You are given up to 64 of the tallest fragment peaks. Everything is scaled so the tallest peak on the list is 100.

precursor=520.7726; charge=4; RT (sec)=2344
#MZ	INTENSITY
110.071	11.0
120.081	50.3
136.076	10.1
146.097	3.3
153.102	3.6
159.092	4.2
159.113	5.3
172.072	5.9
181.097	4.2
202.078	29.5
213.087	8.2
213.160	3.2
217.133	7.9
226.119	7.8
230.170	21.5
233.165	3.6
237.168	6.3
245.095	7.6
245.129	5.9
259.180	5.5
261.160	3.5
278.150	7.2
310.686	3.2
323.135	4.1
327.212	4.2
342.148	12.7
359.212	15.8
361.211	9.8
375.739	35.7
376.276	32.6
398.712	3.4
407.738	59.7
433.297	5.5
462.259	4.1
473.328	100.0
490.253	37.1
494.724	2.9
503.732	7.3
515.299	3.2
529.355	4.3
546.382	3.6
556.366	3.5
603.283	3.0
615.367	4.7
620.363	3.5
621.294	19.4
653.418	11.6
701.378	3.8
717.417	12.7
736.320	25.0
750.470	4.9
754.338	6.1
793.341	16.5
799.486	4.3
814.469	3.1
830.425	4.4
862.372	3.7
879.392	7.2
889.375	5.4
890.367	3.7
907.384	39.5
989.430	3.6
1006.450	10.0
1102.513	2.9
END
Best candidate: [+229.1629]-MEMDGNVLFPPM[+15.9949]PK[+229.1629]
Reliability: 0.99
Mods: a TMT 6/10/11-plex tag on the N-terminus, oxidation on M12 and a TMT 6/10/11-plex tag on K14; Chemical formula: C87[13C]8H152N18[15N]2O25S3; Calculated monoisotopic mass: 2079.0609 Da; Mass error: +0.2 ppm; Bond coverage: 12 of 13; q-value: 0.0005; Source protein: Damage-inducible protein DinB (EU348_10915, A0A411DMR8); Location: 110-123
Interpreted peaks:
imm F 120.081
int. GN 172.072
int. VL 213.160
int. FP-28 217.133
whole tag 230.170
int. LF-28 233.165
y2(2+) 237.168
int. PM[+15.9949] 245.095
int. FP 245.129
int. LF 261.160
y3(2+) 310.686
y4-64(2+) 327.212
int. PPM[+15.9949] 342.148
y4(2+) 359.212
b1 361.211
y5-64(2+) 375.739
y1 376.276
y5(2+) 407.738
a2 462.259
y2 473.328
b2 490.253
y3-64 556.366
b3-18 603.283
y3 620.363
b3 621.294
y4-64 653.418
y4 717.417
b4 736.320
y5-64 750.470
b5 793.341
y5 814.469
a6 879.392
b6-18 889.375
b6-17 890.367
b6 907.384
b7-17 989.430
b7 1006.450
b8-17 1102.513

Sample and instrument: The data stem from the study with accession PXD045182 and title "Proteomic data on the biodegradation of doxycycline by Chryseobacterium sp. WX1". The sample analysed here came from Chryseobacterium sp. P567. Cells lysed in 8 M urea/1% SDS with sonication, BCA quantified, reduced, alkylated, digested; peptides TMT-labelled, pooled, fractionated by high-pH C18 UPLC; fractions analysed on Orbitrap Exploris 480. Sample conditions: strain: WX1; material: cells; time: 24 h; medium: doxycycline degradation medium. For digestion, trypsin was used. The instrument in this experiment was Orbitrap Exploris 480; ions were fragmented by HCD.